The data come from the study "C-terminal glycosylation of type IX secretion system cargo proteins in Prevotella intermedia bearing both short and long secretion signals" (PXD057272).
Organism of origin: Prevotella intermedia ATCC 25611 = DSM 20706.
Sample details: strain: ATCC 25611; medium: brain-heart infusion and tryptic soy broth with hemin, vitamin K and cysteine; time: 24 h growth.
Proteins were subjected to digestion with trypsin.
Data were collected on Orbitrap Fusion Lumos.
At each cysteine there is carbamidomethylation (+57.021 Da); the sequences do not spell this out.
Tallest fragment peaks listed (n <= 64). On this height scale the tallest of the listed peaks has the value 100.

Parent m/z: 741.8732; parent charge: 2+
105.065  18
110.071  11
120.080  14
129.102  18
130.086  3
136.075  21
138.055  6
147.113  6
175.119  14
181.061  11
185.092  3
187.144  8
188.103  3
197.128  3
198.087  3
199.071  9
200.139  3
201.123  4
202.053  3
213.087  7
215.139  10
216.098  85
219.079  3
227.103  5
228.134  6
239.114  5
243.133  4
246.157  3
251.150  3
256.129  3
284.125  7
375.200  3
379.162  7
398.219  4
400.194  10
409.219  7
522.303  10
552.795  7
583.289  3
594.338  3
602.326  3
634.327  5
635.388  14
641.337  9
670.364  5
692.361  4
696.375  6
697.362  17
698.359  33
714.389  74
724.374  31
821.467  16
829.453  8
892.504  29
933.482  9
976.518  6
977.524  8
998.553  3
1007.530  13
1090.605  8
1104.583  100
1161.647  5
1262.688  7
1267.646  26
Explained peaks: y1 +R at 175.119 | y2 +A at 246.157 | y3 +Y at 409.219 | y4 +L at 522.303 | y5 +L at 635.388 | y6 +W at 821.467 | y7 +A at 892.504 | y8 +D at 1007.530 | y9 +P at 1104.583 | y9(2+) at 552.795 | y10 +Y at 1267.646 | y10(2+) at 634.327 | y11(2+) +Q at 698.359 | b2 +SQ at 216.098 | b3 +Y at 379.162 | b2-H2O at 198.087 | b2-NH3 at 199.071 | a2 at 188.103 | internal PD-CO at 185.092 | internal PD at 213.087 | internal PDA at 284.125 | internal PDAWL at 583.289 | internal PDAWLL at 696.375 | Imm-Y at 136.075
Candidate peptides:
#1 SQYPDAWLLYAR: confident
Modified residues: none
Elemental formula: C70H99N17O19
Monoisotopic mass: 1481.7303 Da
Precursor error: +1.0 ppm
Neutral mass: 1481.732 Da